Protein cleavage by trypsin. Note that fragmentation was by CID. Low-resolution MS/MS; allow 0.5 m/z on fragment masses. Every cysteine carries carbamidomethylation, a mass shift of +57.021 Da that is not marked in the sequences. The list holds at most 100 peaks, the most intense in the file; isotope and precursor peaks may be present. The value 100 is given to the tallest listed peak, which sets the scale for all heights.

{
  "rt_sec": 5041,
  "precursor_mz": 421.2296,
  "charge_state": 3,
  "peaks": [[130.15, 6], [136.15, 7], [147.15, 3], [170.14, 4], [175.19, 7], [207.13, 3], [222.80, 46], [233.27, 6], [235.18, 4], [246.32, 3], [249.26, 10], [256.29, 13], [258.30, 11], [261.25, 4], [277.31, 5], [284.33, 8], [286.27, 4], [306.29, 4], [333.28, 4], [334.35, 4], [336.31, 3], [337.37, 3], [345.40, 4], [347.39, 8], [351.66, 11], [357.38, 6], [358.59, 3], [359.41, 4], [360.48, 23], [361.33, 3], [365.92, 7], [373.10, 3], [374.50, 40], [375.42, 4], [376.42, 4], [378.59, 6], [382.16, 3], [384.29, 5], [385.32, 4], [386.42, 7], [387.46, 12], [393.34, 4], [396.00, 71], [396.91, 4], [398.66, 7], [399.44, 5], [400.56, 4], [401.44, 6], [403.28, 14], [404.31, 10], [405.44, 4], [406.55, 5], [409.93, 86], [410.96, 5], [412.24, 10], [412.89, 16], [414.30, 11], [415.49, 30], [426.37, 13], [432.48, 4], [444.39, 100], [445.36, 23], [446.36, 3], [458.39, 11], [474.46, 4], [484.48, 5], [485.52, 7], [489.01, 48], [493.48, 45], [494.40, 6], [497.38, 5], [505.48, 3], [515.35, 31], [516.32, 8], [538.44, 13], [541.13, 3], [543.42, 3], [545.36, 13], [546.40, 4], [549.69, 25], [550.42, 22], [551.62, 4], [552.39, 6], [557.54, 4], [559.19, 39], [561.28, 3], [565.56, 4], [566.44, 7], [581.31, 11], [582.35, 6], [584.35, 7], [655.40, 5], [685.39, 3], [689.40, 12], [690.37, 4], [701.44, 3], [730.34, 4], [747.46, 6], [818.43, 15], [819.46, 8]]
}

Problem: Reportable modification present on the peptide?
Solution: No, nothing to report.

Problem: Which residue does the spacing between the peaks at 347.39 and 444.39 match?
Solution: A gap of 97.00 fits proline (P), residue mass 97.05.

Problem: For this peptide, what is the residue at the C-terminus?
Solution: K, lysine.

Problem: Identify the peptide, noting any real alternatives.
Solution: YIHFWAPTVK (99%)

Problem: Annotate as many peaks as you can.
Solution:
y4: 444.39
b6(2+): 409.93
y4(2+): 222.80
y8(2+): 493.48
b5(2+): 374.50
y5: 515.35
parent-18(3+): 415.49
y9(2+) or b9-18(2+): 549.69
y4 iso1: 445.36
b6: 818.43
y4-18: 426.37
y6(2+): 351.66
b7(2+): 458.39
b3: 414.30
y5(2+): 258.30
a2 or y5-18(2+): 249.26
y3: 347.39
b6 iso1: 819.46
y5 iso1: 516.32
b5: 747.46
b2: 277.31
y6: 701.44
b4: 561.28
y1: 147.15
y2: 246.32

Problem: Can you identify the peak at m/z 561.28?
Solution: The ion at m/z 561.28 is b4, corresponding to the first 4 residues (YIHF), charge 1+.